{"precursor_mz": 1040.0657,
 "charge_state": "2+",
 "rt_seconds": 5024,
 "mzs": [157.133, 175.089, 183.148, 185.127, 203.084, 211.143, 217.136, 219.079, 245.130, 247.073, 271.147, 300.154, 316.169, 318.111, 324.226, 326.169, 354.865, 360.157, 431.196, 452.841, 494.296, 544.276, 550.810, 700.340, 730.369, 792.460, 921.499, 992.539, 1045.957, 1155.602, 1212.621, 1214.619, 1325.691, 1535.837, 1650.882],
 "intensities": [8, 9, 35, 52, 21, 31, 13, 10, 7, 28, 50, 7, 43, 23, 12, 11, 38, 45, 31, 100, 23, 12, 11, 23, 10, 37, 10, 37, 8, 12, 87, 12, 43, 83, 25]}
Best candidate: IAMLDPILGYAEGQISFLK
Confidence: high, 99%
Chemical formula: C97H155N21O27S
Calculated mass: 2078.1122 Da
Mass error: +2.2 ppm
Bond coverage: 11 of 18
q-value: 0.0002
Source protein: DCC-interacting protein 13-beta (appl2.L, Q642Q2)
Residues: 194-212
Species: Xenopus laevis
Measured neutral mass: 2078.117 Da
Fragment assignments: [(494.296, "y4"), (792.460, "y7"), (921.499, "y8"), (992.539, "y9"), (1155.602, "y10"), (1212.621, "y11"), (1325.691, "y12"), (1535.837, "y14"), (1650.882, "y15"), (185.127, "b2"), (316.169, "b3"), (544.276, "b5"), (157.133, "a2"), (175.089, "AM-CO internal"), (183.148, "PI-CO internal"), (203.084, "AM internal"), (211.143, "PI internal"), (217.136, "ML-CO internal"), (245.130, "ML internal"), (324.226, "PIL internal"), (326.169, "LDP internal"), (360.157, "MLD internal"), (431.196, "AMLD internal")]

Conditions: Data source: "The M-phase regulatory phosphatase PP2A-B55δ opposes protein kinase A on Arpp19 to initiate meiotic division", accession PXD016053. Sample organism: Xenopus laevis. The peptides come from proteins digested with trypsin. Measured on Q Exactive Plus.